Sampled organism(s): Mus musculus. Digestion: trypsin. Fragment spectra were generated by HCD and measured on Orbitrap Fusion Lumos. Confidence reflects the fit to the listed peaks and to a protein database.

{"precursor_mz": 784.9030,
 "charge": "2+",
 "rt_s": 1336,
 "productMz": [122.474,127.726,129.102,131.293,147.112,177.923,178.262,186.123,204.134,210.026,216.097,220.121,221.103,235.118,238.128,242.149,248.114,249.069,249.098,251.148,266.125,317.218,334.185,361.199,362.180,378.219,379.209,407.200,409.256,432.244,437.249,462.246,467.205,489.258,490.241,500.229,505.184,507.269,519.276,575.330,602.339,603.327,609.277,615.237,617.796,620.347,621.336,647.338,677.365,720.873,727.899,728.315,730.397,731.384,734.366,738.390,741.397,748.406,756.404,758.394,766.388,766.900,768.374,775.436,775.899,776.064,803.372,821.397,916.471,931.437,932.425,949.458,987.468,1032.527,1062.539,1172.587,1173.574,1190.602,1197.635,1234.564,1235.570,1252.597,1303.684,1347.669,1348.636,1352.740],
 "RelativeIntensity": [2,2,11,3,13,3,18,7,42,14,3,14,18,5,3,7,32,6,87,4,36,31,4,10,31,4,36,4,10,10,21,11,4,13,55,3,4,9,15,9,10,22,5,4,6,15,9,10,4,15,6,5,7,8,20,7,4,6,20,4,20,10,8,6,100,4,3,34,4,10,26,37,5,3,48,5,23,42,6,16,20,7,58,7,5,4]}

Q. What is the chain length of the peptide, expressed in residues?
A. Number of residues: 14.

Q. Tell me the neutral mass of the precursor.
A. 1567.791 Da = 2 × (m/z − 1.00728).

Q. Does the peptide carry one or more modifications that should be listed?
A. Nope.

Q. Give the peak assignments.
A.
y1 +K	147.112
y2 +G	204.134
y3 +L	317.218
y4 +D	432.244
y5 +S	519.276
y6 +Q	647.338
y7 +S	734.366
y8 +S	821.397
y9 +Q	949.458
y10 +I	1062.539
y11 +Q	1190.602
y12 +L	1303.684
y13^2 +H	720.873
b2 +QH	266.125
b3 +L	379.209
b4 +Q	507.269
b5 +I	620.347
b6 +Q	748.406
b11	1252.597
y1-18	129.102
y2-18	186.123
y9-18	931.437
y9-17	932.425
y11-18	1172.587
y11-17	1173.574
b2-18	248.114
b2-17	249.098
b3-18	361.199
b3-17	362.180
b4-18	489.258
b4-17	490.241
b5-18	602.339
b5-17	603.327
b6-18	730.397
b6-17	731.384
b9-18	1032.527
b11-18	1234.564
b11-17	1235.570
b11-18^2	617.796
b12-18	1347.669
b12-17	1348.636
a2	238.128
precursor-18^2	775.899
int(QS)	216.097
int(LQ)	242.149
int(HL)	251.148

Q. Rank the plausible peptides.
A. QHLQIQSSQSDLGK
Estimated probability: 99%

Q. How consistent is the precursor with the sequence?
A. The error is -2.5 ppm relative to the theoretical m/z of 784.9050.

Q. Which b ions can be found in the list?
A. b2, b3, b4, b5, b6 and b11.

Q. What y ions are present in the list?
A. y1, y2, y3, y4, y5, y6, y7, y8, y9, y10, y11, y12 and y13.